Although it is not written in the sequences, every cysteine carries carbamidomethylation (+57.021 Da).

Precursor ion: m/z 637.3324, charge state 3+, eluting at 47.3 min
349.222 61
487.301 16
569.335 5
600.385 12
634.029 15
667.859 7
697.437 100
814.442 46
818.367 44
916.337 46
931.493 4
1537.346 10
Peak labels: 487.301 (y4); 600.385 (y5); 697.437 (y6); 349.222 (y6 2+); 667.859 (y12-H3PO4 2+); 814.442 (y15-H3PO4 2+)
Matches:
1. ALPPVPS(+79.97)QDDIPLSRPK - highly likely, 90%
PTMs: phosphorylation on S7
Monoisotopic mass: 1908.9710 Da
Precursor error: +2.3 ppm
Bonds covered: 3 of 16
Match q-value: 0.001
Source protein: Transmembrane protein 237 (TMEM237, Q96Q45)
Taxon: Homo sapiens
Measured neutral mass: 1908.975 Da

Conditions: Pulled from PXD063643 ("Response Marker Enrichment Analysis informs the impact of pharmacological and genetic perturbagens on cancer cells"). Sample source (organism): Homo sapiens. This study builds and validates an enrichment method, Response Marker Enrichment Analysis, for inferring the effects of drugs on cancer cells from proteomics data. In this phosphoproteomics set, three acute myeloid leukaemia cell lines (P31/FUJ, MV4-11, HL-60) were treated with cytarabine for 2, 6 or 24 hours or left as controls, in triplicate, to build compound activity marker signatures. Recorded for this sample: strain: HL-60; material: acute myeloid leukaemia cell line cells; health: acute myeloid leukaemia; extract: phosphopeptide enrichment (TiO2). Enzymatic digestion was performed using trypsin. Run on Q Exactive.